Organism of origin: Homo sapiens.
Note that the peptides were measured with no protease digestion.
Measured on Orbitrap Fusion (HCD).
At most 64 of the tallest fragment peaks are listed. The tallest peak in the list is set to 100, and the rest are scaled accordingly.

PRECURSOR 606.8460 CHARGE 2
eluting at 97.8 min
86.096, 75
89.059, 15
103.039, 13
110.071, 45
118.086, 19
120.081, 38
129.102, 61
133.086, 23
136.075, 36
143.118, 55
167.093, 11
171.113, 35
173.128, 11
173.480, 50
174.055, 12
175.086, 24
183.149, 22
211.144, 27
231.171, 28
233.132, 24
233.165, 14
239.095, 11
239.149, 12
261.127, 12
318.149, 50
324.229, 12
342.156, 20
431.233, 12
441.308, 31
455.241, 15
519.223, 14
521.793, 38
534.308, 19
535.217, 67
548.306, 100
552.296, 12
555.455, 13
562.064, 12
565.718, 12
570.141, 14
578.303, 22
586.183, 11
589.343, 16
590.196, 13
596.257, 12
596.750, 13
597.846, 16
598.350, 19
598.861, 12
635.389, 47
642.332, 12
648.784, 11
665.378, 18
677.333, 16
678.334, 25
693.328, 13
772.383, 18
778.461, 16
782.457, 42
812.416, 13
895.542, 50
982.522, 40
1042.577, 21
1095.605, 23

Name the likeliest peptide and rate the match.
GLM[+15.9949]LFGHPLLV
Confidence: 0.99

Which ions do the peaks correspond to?
86.096  immonium L/I
110.071  immonium H
118.086  y1
120.081  immonium F
143.118  a2
171.113  b2
183.149  int PL-28
211.144  int PL
231.171  y2
233.132  int LM[+15.9949]-28
261.127  int LM[+15.9949]
318.149  b3
324.229  int PLL
342.156  int FGH
431.233  b4
441.308  y4
455.241  int LFGH
521.793  y9^2
548.306  b10^2
578.303  b5
597.846  precursor-18^2
598.350  precursor-18^2 isotope
635.389  y6
772.383  b7
782.457  y7
895.542  y8
982.522  b9
1042.577  y9
1095.605  b10

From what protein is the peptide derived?
Ubiquitin carboxyl-terminal hydrolase 11 (USP11, P51784), residues 609 to 619.

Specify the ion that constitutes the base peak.
m/z 548.306 is due to b10^2, that is, the first 10 residues (GLMLFGHPLL), charge 2+.

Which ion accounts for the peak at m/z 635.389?
m/z 635.389 is y6: the last 6 residues (GHPLLV), charge 1+.

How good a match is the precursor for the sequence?
Computed m/z 606.8441, giving +3.1 ppm error.